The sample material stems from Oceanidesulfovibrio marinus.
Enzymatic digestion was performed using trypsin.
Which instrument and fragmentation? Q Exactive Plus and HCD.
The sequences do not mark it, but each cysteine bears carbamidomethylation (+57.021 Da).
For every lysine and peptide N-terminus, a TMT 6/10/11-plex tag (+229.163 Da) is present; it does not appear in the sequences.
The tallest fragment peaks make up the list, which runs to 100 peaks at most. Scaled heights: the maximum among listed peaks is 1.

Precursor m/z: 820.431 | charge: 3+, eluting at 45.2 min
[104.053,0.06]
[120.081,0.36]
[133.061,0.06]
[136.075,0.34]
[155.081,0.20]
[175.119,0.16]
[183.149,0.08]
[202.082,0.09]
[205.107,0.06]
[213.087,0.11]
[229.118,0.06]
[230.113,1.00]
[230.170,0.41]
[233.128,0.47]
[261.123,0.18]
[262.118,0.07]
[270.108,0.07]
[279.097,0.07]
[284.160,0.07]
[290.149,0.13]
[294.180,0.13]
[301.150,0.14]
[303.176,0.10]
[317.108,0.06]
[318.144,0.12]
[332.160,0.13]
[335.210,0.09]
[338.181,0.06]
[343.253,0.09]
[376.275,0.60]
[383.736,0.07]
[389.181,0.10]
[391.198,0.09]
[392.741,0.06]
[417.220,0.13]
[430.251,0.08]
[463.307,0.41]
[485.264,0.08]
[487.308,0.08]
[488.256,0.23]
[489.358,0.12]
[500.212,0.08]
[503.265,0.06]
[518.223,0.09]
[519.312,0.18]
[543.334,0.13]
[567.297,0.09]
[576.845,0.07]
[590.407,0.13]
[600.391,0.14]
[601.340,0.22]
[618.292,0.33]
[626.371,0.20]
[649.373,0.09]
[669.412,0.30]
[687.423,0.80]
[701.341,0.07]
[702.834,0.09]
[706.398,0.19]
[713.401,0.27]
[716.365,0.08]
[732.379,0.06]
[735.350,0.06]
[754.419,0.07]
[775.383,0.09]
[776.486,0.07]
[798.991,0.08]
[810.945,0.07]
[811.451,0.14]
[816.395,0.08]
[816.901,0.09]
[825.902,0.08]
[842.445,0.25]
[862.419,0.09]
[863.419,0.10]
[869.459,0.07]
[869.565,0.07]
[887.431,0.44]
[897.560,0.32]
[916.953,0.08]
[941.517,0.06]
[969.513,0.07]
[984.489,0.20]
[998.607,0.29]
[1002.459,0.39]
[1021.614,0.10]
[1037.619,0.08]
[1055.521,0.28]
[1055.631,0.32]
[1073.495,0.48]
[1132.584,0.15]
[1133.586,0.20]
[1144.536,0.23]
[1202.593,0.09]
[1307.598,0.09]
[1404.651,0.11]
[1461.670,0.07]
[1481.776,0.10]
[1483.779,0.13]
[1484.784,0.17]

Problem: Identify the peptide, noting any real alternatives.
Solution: IGSLSPLTGPYAADGNDIANGAR
Reliability: very high
Close rivals: nothing close

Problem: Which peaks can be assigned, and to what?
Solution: 136.075 (Imm-Y), 175.119 (y1), 230.170 (cleaved tag), 303.176 (y3), 318.144 (internal-GPY), 332.160 (internal-PYA), 343.253 (b1), 389.181 (internal-GPYA), 417.220 (y4), 487.308 (b3), 488.256 (y5), 518.223 (internal-PYAAD), 600.391 (b4), 601.340 (y6), 669.412 (b5-H2O), 687.423 (b5), 702.834 (y14++), 716.365 (y7), 869.565 (a7), 887.431 (y9), 897.560 (b7), 998.607 (b8), 1002.459 (y10), 1037.619 (b9-H2O), 1055.631 (b9), 1073.495 (y11), 1144.536 (y12), 1307.598 (y13), 1404.651 (y14), 1461.670 (y15)